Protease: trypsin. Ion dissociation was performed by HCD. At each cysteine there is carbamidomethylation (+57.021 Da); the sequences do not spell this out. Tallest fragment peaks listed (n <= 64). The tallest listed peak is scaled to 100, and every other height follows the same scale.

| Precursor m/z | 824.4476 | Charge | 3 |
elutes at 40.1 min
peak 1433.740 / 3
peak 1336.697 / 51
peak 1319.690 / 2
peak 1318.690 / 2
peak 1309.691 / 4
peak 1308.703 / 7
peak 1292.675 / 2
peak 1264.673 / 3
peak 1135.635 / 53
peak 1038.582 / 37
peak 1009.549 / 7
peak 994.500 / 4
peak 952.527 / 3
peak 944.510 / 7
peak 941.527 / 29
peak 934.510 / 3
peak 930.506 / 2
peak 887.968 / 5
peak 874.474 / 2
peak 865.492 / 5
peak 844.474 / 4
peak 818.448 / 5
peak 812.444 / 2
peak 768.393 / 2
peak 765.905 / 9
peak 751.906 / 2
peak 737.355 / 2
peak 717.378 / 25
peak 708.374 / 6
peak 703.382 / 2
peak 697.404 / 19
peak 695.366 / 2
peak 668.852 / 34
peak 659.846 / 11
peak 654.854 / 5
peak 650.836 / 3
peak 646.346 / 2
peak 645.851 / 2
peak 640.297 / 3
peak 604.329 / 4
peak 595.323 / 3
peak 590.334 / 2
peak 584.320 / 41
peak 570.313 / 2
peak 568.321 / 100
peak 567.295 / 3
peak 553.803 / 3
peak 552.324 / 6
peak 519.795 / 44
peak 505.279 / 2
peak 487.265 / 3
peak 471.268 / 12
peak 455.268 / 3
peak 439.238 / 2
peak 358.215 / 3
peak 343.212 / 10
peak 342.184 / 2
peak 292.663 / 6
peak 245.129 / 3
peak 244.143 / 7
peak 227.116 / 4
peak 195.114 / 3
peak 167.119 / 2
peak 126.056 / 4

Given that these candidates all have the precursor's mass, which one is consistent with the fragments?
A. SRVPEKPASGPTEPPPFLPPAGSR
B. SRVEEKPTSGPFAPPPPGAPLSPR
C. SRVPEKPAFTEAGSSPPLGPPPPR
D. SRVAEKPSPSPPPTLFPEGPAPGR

Selected: A, SRVPEKPASGPTEPPPFLPPAGSR.

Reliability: 0.99
Peak identities:
  568.321 y11^2
  1135.635 y11
  1336.697 b13
  519.795 y10^2
  584.320 y6
  1038.582 y10
  668.852 b13^2
  941.527 y9
  717.378 b14^2
  697.404 b6
  471.268 y9^2
  659.846 b13-18^2
  343.212 b3
  765.905 b15^2
  944.510 b18^2
  1009.549 b10
  1308.703 a13
  244.143 b2
  552.324 int(PPPFL)
  708.374 b14-18^2
  292.663 y6^2
  887.968 b17^2
  865.492 b8
  818.448 parent-18^3
  604.329 b12^2
  844.474 y8
  227.116 b2-17
  195.114 int(PP)
  245.129 y2-17
  595.323 b12-18^2
  487.265 y5
  358.215 int(PFL)
  1433.740 b14
  1264.673 y12
  553.803 b11^2
  934.510 b9-18
  952.527 b9
  455.268 int(PPFL)
  567.295 y6-17
  167.119 int(PP-28)
  505.279 b10^2
  439.238 int(PPPF)
  1319.690 b13-18 M+1
  342.184 int(PPF)
  1318.690 b13-18